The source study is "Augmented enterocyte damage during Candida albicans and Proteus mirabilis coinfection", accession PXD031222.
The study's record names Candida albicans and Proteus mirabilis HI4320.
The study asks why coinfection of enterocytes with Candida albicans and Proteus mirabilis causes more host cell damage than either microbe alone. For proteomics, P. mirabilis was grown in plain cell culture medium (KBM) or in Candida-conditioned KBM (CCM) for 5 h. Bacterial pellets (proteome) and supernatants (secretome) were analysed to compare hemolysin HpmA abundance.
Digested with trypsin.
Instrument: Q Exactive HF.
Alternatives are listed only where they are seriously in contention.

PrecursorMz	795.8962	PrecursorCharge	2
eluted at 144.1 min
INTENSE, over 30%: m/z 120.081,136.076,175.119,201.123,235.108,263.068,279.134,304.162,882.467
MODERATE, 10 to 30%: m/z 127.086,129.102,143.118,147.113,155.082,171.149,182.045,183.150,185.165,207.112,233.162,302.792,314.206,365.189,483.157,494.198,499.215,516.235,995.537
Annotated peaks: {"y(1)": 175.119, "y(2)": 304.162, "y(4)": 516.235, "y(8)": 882.467, "y(9)": 995.537, "b(2)": 263.068, "b(4)": 483.157, "y(4)-NH3": 499.215, "immonium Y": 136.076}
Candidate: DM[+15.9949]YGLIPVGLPDER 99%
Mods: oxidation on M2
Elemental formula: C70H111N17O23S
Precursor mass error: +1.2 ppm
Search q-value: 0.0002